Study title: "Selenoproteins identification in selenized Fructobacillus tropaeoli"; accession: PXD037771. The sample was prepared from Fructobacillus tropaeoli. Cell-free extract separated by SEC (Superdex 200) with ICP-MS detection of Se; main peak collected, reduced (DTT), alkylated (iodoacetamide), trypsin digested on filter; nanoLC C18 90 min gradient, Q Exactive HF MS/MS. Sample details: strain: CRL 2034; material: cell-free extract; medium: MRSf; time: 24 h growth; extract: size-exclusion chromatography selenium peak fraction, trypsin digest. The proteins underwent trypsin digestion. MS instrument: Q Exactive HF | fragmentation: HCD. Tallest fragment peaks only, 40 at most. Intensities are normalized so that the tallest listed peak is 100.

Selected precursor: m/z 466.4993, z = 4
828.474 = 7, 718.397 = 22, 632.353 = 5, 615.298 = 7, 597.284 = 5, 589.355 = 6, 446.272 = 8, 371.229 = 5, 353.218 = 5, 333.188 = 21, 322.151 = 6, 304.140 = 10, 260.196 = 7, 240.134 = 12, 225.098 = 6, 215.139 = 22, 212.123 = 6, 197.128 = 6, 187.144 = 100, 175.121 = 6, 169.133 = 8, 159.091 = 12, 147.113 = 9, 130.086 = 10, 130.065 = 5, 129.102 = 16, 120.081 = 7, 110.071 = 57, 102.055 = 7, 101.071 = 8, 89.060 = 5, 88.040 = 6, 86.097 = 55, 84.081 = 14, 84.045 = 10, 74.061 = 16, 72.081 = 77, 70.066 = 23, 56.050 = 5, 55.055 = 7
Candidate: EKIEDVPSHPVWLGTR
Confidence in the match: 90%
Other possibilities: -
Molecular formula: C84H131N23O25; Precursor error: -0.3 ppm; Explained intensity: 63%; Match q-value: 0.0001; Protein match: Transcriptional regulatory protein WalR (FTRO_0080290, A0A3F3HB24); Taxon: Fructobacillus tropaeoli; Precursor neutral mass: 1861.968 Da
Marked peaks:
175.121: y1
333.188: y3
446.272: y4
632.353: y5
828.474: y7
371.229: b3
615.298: b5
240.134: b2-H2O
353.218: b3-H2O
597.284: b5-H2O
102.055: a1
169.133: int VP-CO
197.128: int VP
225.098: int SH
304.140: int PSH-H2O
322.151: int PSH
70.066: imm(P)
72.081: imm(V)
74.061: imm(T)
84.045: imm(E-H2O)
84.081: imm(K-NH3)
86.097: imm(L/I)
88.040: imm(D)
110.071: imm(H)
159.091: imm(W)